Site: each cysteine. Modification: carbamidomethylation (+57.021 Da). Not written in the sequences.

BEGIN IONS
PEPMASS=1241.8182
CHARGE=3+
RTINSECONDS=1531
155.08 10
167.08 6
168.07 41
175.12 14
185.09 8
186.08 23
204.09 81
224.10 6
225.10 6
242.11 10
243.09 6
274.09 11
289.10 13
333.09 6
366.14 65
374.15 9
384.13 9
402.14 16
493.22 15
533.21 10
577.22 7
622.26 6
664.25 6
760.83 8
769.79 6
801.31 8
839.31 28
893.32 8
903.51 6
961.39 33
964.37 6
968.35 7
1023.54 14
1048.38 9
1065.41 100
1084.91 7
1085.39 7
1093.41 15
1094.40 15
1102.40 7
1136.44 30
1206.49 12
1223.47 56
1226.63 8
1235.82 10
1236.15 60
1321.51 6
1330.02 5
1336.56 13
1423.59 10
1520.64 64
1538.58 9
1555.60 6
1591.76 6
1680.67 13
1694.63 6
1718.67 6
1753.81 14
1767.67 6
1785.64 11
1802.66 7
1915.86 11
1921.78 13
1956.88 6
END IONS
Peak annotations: 175.12 (y1 +R); 493.22 (y4 +SAC); 622.26 (y5 +E); 839.31 (y7 +GC); 968.35 (y8 +E); 1065.41 (y9 +P); 533.21 (y9++); 1136.44 (y10 +A); 1223.47 (y11 +S); 1336.56 (y12 +L); 1423.59 (y13 +S); 1520.64 (y14 +P); 760.83 (y14++); 1680.67 (y15 +C); 1921.78 (y18 +PGS); 961.39 (y18++); 289.10 (b2 +QC); 1555.60 (b13); 1802.66 (b15 +SC); 1102.40 (b19++); 1330.02 (b24++); 1048.38 (y9-NH3); 577.22 (b5-NH3); 664.25 (b6-NH3); 801.31 (b7-NH3); 964.37 (b8-NH3); 1093.41 (b9-NH3); 1206.49 (b10-NH3); 1538.58 (b13-NH3); 769.79 (b13-NH3++); 1785.64 (b15-NH3); 893.32 (b15-NH3++); 1321.51 (b24-NH3++); 1235.82 (p-H2O+++); 1236.15 (p-NH3+++); 155.08 (internal PG); 167.08 (internal PS-H2O); 185.09 (internal PS); 224.10 (internal PGS-H2O); 225.10 (internal HS); 242.11 (internal PGS); 333.09 (internal CGD); 402.14 (internal SCPG); 1094.40 (b9-NH3 iso1)
Shortlist:
1) QCPAHSHYELCGDSCPGSCPSLSAPEGCESACR: good, 90%
Chemical formula: C146H223N47O56S6 | Error: -1.2 ppm | Backbone bonds with an ion: 15 of 32 | Specificity: one end was not made by the enzyme | Order not shown by the fragments: Q1-C2, P3-D13, S14-C15, P16-S18, G27-C28, S30-C32

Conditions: Digestion: trypsin. The technique used to fragment the peptides was HCD.